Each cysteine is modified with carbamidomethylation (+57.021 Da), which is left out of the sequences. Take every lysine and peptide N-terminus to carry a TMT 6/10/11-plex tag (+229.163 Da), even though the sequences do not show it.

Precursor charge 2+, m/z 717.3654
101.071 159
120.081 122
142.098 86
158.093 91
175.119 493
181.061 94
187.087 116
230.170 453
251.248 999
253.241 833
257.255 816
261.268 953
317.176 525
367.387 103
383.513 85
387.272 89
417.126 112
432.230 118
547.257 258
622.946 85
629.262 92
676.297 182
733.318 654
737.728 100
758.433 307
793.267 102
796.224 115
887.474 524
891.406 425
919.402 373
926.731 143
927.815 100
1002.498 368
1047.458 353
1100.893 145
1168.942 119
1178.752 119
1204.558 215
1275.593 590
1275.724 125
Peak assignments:
* 101.071 = Q immonium
* 158.093 = y1-NH3
* 175.119 = y1
* 230.170 = whole tag
* 387.272 = y3
* 417.126 = internal DDEG
* 432.230 = b2
* 547.257 = b3
* 676.297 = b4
* 733.318 = b5
* 758.433 = y6
* 887.474 = y7
* 891.406 = a6
* 919.402 = b6
* 1002.498 = y8
* 1047.458 = b7
Potential peptides:
- SDDEGWQIVR (99%)
PTMs: only the fixed ones
Calculated mass: 1432.7149 Da
Intensity explained: 42%
Bonds covered: 7 of 9
Measured neutral mass: 1432.716 Da
Order not fixed by the main ion series: S1-D2, I8-V9

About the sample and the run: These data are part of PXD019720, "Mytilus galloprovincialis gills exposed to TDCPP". Species sampled: Mytilus galloprovincialis. The sample: run type: fraction series; material: gills; mixed conditions: control, solvent control (acetone) and TDCPP 10 µg/L at 7 and 28 days; extract: high pH reversed-phase peptide fraction; fraction: fraction 2. The digestion used trypsin. Data were collected on LTQ Orbitrap Elite.